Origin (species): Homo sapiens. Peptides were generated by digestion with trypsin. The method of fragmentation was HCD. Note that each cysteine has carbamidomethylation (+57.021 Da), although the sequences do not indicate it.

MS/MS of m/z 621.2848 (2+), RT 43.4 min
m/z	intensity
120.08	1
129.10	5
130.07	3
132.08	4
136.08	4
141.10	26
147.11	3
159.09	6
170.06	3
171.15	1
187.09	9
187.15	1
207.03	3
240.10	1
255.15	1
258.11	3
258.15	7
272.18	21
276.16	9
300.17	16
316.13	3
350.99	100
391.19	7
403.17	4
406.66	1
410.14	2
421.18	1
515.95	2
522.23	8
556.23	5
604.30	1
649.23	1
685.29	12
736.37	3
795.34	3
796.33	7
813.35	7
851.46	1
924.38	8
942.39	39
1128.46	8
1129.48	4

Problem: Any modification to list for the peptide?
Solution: No, nothing to report.

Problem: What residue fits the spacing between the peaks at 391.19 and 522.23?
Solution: With a residue mass of 131.04, methionine (M) matches the gap of 131.04.

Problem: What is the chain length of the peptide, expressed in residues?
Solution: A total of 9 residues.

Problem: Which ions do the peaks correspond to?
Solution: y1 +K 147.11; y2 +E 276.16; y3 +D 391.19; y4 +M 522.23; y5 +Y 685.29; y6 +Q 813.35; y7 +E 942.39; b2 +LW 300.17; y1-H2O 129.10; y2-H2O 258.15; y6-H2O 795.34; y6-NH3 796.33; y7-H2O 924.38; y8-NH3++ 556.23; a2 272.18; int EQ-H2O 240.10; int EQ 258.11; int WE 316.13; int EQY-H2O 403.17; int YMD 410.14; int EQY 421.18; Imm-Y 136.08; Imm-W 159.09

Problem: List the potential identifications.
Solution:
1. LWEQYMDEK, almost certain

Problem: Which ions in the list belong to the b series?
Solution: b2.

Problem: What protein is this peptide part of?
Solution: Translin-associated factor X-interacting protein 1 (TSNAXIP1, Q2TAA8), residues 556 to 564.